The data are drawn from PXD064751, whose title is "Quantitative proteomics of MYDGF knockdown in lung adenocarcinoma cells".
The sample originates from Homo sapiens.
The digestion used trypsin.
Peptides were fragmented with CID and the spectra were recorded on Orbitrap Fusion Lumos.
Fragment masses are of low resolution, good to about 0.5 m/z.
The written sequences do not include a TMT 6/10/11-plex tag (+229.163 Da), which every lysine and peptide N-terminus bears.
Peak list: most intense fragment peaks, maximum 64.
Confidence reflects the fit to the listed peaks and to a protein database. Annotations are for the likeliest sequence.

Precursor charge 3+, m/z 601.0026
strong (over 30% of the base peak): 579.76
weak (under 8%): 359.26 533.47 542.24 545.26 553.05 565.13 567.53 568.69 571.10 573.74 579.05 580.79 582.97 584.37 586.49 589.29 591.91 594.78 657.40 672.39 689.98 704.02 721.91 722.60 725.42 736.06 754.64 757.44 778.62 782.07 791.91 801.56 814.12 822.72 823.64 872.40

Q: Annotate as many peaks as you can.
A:
mz,ion
359.26,y3 +ALR
721.91,b11++
757.44,b12++ +A
814.12,b13++ +L

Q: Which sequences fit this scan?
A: {"TPRPM[Oxidation]TAELAEALR": "near certain, 99%"}

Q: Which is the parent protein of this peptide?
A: Contactin-associated protein 1 (CNTNAP1, P78357), residues 1227 to 1240.

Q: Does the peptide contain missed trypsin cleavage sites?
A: No.

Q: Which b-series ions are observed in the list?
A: b11, b12 and b13.